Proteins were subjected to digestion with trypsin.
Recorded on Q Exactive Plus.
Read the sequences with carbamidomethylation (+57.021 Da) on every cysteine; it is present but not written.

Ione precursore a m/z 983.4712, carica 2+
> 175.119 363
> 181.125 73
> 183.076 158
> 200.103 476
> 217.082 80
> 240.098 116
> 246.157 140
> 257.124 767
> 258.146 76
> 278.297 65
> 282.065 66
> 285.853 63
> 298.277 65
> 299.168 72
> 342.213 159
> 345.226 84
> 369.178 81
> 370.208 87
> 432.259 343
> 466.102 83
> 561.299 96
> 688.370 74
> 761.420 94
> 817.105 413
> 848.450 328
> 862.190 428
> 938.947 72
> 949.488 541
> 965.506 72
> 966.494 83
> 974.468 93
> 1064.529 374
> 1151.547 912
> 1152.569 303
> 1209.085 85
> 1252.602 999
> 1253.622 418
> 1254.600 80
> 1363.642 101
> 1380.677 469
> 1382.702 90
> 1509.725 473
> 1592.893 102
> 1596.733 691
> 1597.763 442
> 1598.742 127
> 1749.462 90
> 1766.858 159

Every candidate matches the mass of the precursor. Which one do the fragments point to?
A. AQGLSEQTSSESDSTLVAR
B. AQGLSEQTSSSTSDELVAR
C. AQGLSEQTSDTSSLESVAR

Answer: C
The number of matched b and y ions is 15 for A, 13 for B and 18 for C.

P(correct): 0.99
Explained peaks: 175.119 y1, 183.076 b2-NH3, 200.103 b2, 217.082 internal SE, 240.098 b3-NH3, 246.157 y2, 257.124 b3, 258.146 internal GLS, 342.213 a4, 345.226 y3, 370.208 b4, 432.259 y4, 561.299 y5, 761.420 y7, 848.450 y8, 938.947 y18-H2O^2, 949.488 y9, 974.468 precursor-H2O^2, 1064.529 y10, 1151.547 y11, 1252.602 y12, 1363.642 y13-NH3, 1380.677 y13, 1509.725 y14, 1596.733 y15, 1766.858 y17